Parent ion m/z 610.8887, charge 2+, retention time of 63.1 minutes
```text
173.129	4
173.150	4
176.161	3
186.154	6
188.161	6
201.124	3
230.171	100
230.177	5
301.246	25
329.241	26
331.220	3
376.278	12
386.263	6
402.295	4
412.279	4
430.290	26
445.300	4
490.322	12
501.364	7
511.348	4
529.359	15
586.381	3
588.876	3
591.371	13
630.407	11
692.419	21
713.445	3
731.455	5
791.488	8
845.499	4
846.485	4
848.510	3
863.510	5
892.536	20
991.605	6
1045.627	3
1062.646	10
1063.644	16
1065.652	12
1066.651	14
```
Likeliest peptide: [TMT6plex]-VTVTTNK[TMT6plex] (99%)
Modifications: a TMT 6/10/11-plex tag on the N-terminus and a TMT 6/10/11-plex tag on K7
Molecular formula: C48[13C]8H99N11[15N]2O16
Precursor mass error: +7.1 ppm
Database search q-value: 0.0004
Protein match: Ig domain protein (Dhaf_4481, B8FWI4)
Taxon: Desulfitobacterium hafniense
Measured neutral mass: 1219.763 Da
Stretches of unproven order: none
Identified fragments:
```text
173.129	4 (internal TV-CO)
173.150	4 (n/a)
176.161	3 (n/a)
186.154	6 (n/a)
188.161	6 (n/a)
201.124	3 (internal TV)
230.171	100 (intact tag)
230.177	5 (n/a)
301.246	25 (a1)
329.241	26 (b1)
331.220	3 (n/a)
376.278	12 (y1)
386.263	6 (n/a)
402.295	4 (a2)
412.279	4 (b2-H2O)
430.290	26 (b2)
445.300	4 (n/a)
490.322	12 (y2)
501.364	7 (a3)
511.348	4 (b3-H2O)
529.359	15 (b3)
586.381	3 (n/a)
588.876	3 (n/a)
591.371	13 (y3)
630.407	11 (b4)
692.419	21 (y4)
713.445	3 (b5-H2O)
731.455	5 (b5)
791.488	8 (y5)
845.499	4 (b6)
846.485	4 (n/a)
848.510	3 (n/a)
863.510	5 (n/a)
892.536	20 (y6)
991.605	6 (n/a)
1045.627	3 (n/a)
1062.646	10 (n/a)
1063.644	16 (n/a)
1065.652	12 (n/a)
1066.651	14 (n/a)
```

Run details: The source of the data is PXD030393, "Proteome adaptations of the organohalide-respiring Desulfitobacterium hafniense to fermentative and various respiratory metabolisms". This sample is of Desulfitobacterium hafniense DCB-2 origin. Conditions of this sample: strain: DCB-2; material: cells; extract: OFF-Gel peptide fraction; fraction: 12. Peptides were generated by digestion with trypsin. Precursors were fragmented using HCD; instrument: Orbitrap Fusion Lumos.